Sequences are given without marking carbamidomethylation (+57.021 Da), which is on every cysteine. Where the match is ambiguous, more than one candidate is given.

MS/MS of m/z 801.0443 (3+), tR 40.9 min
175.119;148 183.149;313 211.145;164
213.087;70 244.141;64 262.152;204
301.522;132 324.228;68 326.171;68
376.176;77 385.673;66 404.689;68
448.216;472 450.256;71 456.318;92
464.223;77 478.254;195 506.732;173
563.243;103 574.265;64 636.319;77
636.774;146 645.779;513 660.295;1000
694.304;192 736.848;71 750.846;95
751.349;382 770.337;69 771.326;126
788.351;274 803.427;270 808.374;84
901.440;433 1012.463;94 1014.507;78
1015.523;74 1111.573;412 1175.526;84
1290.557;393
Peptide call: RSPHGTN(+0.98)GFGYDPILQPDGESR, secure, 98%
PTMs: deamidation on N7; Monoisotopic mass: 2400.1095 Da; Mass error: +0.7 ppm; Matched intensity: 89%; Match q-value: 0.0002; Order not fixed by the main ion series: R1-S2, P3-H4, G5-T6, F9-G10, G19-E20
Peaks accounted for:
175.119;148(y1) 183.149;313(internal-PI-CO) 211.145;164(internal-PI)
213.087;70(internal-DP) 244.141;64(b2) 262.152;204(y2)
301.522;132(unassigned) 324.228;68(internal-PIL) 326.171;68(internal-DPI)
376.176;77(b7++) 385.673;66(y7-H2O++) 404.689;68(b8++)
448.216;472(y4) 450.256;71(a4) 456.318;92(unassigned)
464.223;77(unassigned) 478.254;195(b4) 506.732;173(b10++)
563.243;103(y5) 574.265;64(unassigned) 636.319;77(b6)
636.774;146(b12-H2O++) 645.779;513(b12++) 660.295;1000(y6)
694.304;192(b13++) 736.848;71(unassigned) 750.846;95(b14++)
751.349;382(b7) 770.337;69(y7-H2O) 771.326;126(y7-NH3)
788.351;274(y7) 803.427;270(unassigned) 808.374;84(b8)
901.440;433(y8) 1012.463;94(b10) 1014.507;78(unassigned)
1015.523;74(unassigned) 1111.573;412(y10) 1175.526;84(b11)
1290.557;393(b12)

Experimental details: The sample under study is from Streptomyces peucetius subsp. caesius. Proteins were proteolysed with trypsin. For these measurements the instrument was Q Exactive HF and fragmentation was done by HCD.